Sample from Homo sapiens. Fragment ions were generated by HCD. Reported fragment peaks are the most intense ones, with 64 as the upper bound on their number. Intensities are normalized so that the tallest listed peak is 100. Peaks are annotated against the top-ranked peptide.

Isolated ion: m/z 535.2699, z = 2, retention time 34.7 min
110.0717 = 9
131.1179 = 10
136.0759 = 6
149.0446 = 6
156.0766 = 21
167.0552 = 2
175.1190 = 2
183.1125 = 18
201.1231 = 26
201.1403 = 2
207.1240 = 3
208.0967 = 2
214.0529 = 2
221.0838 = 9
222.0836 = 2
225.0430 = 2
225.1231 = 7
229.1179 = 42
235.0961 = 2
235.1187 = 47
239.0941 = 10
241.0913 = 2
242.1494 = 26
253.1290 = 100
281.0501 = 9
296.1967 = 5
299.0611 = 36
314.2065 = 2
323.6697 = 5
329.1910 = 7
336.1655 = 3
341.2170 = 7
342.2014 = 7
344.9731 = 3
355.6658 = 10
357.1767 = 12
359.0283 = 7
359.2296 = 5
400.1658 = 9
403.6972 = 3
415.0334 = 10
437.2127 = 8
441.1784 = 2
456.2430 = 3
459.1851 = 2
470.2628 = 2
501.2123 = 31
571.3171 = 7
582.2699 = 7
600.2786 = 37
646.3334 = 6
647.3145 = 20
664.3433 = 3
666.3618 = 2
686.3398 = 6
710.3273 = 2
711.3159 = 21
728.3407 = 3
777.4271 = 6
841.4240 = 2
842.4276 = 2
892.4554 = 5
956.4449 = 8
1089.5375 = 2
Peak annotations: y1 at 156.0766; y2 at 253.1290; y3 at 400.1658; y4 at 501.2123; y5 at 600.2786; y6 at 728.3407; y7 at 841.4240; y8 at 956.4449; b2 at 229.1179; b3 at 342.2014; b4 at 470.2628; y2-H2O at 235.1187; y3-CH4SO at 336.1655; y4-CH4SO at 437.2127; y5-H2O at 582.2699; y6-CH4SO at 664.3433; y6-H2O at 710.3273; y6-NH3 at 711.3159; y6-H2O 2+ at 355.6658; y7-CH4SO at 777.4271; y8-CH4SO at 892.4554; a2 at 201.1231; a3 at 314.2065; internal LQ at 242.1494; internal LQV at 341.2170; internal DLQ at 357.1767; internal DLQV at 456.2430; imm. H at 110.0717; y7 isotope at 842.4276
Suggested sequence: IDLQVTM(+15.99)PH (0.99)
PTMs: oxidation on M7; Theoretical neutral mass: 1068.5274 Da; Mass error: -2.0 ppm; Intensity explained: 67%; Backbone bonds with an ion: 8 of 8; Measured neutral mass: 1068.525 Da; Order not fixed by the main ion series: none